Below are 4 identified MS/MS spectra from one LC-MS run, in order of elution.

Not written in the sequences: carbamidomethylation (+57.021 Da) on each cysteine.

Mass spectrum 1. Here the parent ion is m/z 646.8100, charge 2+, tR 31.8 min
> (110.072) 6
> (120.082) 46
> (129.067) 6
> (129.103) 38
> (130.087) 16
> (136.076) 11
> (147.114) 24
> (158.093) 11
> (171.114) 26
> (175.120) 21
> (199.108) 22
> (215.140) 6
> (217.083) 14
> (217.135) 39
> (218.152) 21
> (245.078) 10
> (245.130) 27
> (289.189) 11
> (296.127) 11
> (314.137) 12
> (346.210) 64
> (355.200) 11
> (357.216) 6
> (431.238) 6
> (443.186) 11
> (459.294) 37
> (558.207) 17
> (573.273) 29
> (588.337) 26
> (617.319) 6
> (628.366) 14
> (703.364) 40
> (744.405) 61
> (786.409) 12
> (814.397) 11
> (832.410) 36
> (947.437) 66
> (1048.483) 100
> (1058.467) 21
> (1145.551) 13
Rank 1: FPTDEDEIGAAK
Assignment confidence: secure, 99%
Alternatives: nothing close
PTMs: none | Calculated monoisotopic mass: 1291.5932 Da | Precursor error: +9.5 ppm | Precursor neutral mass: 1291.605 Da
Ions assigned: 1048.483 y10, 947.437 y9, 346.210 y4, 120.082 imm. F, 703.364 y7, 217.135 a2, 129.103 y1-H2O, 459.294 y5, 832.410 y8, 573.273 y11++, 245.130 b2, 588.337 y6, 171.114 IG internal, 147.114 y1, 199.108 PT internal, 218.152 y2, 558.207 PTDED internal, 130.087 y1-NH3, 217.083 TD internal, 314.137 PTD internal, 289.189 y3, 296.127 PTD-H2O internal, 814.397 y8-H2O, 245.078 DE internal, 129.067 GA internal

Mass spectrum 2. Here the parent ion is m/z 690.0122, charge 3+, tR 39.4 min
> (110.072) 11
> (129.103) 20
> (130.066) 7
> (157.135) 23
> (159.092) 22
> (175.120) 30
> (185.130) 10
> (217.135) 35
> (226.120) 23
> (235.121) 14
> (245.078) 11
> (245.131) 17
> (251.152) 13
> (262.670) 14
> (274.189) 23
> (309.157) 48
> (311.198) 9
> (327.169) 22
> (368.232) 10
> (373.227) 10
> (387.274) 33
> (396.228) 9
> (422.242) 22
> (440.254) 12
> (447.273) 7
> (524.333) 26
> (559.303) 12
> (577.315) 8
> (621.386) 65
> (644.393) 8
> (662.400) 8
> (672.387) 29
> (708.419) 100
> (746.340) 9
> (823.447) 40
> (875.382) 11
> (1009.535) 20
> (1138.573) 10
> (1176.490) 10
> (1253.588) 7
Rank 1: IAPFKEEDEWDSPHIVR
Assignment confidence: secure, 99%
Alternatives: nothing close
PTMs: none | Calculated monoisotopic mass: 2067.0062 Da | Precursor error: +4.2 ppm | Precursor neutral mass: 2067.015 Da
Ions assigned: 708.419 y6, 621.386 y5, 823.447 y7, 217.135 PF-CO internal, 387.274 y3, 175.120 y1, 524.333 y4, 157.135 a2, 274.189 y2, 159.092 imm. W, 1009.535 y8, 245.131 PF internal, 235.121 PH internal, 262.670 y4++, 251.152 HI internal, 245.078 ED internal, 110.072 imm. H, 185.130 b2, 373.227 PFK internal, 1138.573 y9, 746.340 PFKEED internal, 311.198 y5++, 1253.588 y10, 447.273 PHIV internal

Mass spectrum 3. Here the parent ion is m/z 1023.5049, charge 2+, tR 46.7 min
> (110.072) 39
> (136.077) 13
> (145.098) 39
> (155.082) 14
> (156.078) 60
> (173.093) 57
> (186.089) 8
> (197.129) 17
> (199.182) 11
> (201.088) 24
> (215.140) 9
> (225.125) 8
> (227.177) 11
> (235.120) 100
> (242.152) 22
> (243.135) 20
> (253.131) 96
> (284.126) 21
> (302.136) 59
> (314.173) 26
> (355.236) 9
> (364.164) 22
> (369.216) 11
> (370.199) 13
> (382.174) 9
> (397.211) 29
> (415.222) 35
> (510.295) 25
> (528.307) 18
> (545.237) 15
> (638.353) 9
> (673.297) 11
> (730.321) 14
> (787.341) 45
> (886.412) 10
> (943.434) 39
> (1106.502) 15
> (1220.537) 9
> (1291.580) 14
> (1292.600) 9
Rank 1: TAELLQVANYGVGGQYEPH
Assignment confidence: secure, 99%
Alternatives: nothing close
PTMs: none | Calculated monoisotopic mass: 2044.9854 Da | Precursor error: +4.8 ppm | Precursor neutral mass: 2044.995 Da
Ions assigned: 235.120 y2-H2O, 253.131 y2, 156.078 y1, 302.136 b3, 173.093 b2, 787.341 y7, 110.072 imm. H, 943.434 y9, 145.098 a2, 415.222 b4, 397.211 b4-H2O, 314.173 AEL internal, 510.295 b5-H2O, 201.088 AE internal, 364.164 y3-H2O, 242.152 LQ internal, 284.126 b3-H2O, 243.135 EL internal, 528.307 b5, 1106.502 y10, 545.237 y4, 155.082 b2-H2O, 730.321 y6, 1291.580 y12, 136.077 imm. Y, 227.177 LL internal, 199.182 LL-CO internal, 673.297 y5, 886.412 y8, 355.236 LLQ internal, 382.174 y3, 638.353 b6-H2O, 1220.537 y11, 215.140 EL-CO internal, 225.125 EL-H2O internal, 186.089 AN internal

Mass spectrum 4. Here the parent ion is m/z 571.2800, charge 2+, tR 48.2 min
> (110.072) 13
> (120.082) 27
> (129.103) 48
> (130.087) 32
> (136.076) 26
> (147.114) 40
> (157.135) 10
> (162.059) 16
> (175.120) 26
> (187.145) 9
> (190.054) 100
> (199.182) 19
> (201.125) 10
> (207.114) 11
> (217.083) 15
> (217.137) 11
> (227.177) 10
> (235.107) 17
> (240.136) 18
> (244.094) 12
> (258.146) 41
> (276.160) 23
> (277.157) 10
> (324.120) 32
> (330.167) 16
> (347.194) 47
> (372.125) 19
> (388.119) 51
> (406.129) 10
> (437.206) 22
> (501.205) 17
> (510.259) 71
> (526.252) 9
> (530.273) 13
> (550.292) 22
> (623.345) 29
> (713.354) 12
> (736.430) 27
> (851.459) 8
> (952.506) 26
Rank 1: [Acetyl]-M[Oxidation]TDLIYAEK
Assignment confidence: secure, 99%
Alternatives: nothing close
PTMs: acetylation on the N-terminus and oxidation on M1 | Calculated monoisotopic mass: 1140.5373 Da | Precursor error: +7.2 ppm | Precursor neutral mass: 1140.545 Da
Ions assigned: 190.054 b1, 510.259 y4, 388.119 b3-H2O, 129.103 y1-H2O, 347.194 y3, 258.146 y2-H2O, 147.114 y1, 130.087 y1-NH3, 623.345 y5, 736.430 y6, 952.506 y8, 136.076 imm. Y, 276.160 y2, 199.182 LI-CO internal, 501.205 b4-H2O, 235.107 YA internal, 330.167 y3-NH3, 162.059 a1, 217.083 TD internal, 207.114 YA-CO internal, 277.157 IY internal, 406.129 b3, 227.177 LI internal, 851.459 y7

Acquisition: Taxonomy: Homo sapiens. Fragmented by HCD.